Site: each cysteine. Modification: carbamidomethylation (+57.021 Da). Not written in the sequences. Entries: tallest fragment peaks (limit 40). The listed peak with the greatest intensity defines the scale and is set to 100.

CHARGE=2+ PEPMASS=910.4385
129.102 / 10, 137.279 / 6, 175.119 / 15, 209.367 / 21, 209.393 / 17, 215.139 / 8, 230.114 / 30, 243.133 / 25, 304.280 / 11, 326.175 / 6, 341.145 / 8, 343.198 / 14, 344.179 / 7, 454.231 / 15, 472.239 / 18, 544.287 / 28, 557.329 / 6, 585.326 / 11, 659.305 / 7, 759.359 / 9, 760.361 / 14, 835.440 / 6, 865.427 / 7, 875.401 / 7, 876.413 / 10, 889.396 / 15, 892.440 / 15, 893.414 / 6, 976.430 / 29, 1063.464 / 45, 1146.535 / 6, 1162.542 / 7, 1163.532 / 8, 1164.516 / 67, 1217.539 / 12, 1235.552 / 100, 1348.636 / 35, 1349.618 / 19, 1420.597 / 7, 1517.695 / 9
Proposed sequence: LETQIATSSETDGASGPR - very high
Mods: none; Calculated monoisotopic mass: 1818.8595 Da; Matched intensity: 73%; Backbone bonds with an ion: 12 of 17; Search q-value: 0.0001; Species: Toxoplasma gondii
Explained peaks: y1 at 175.12, a2 at 215.14, TQ internal at 230.11, b2 at 243.13, b3-H2O at 326.18, TQI internal at 343.20, b3 at 344.18, b4-H2O at 454.23, b4 at 472.24, y6 at 544.29, a5 at 557.33, b5 at 585.33, y7 at 659.31, y8 at 760.36, y9 at 889.40, y10 at 976.43, y11 at 1063.46, y12 at 1164.52, y13-H2O at 1217.54, y13 at 1235.55, y14 at 1348.64

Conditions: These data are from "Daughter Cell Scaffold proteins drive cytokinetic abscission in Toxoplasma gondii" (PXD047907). Taxon: Toxoplasma gondii GT1. The sample: material: tachyzoites. Peptides were generated by digestion with trypsin. Which instrument? Q Exactive.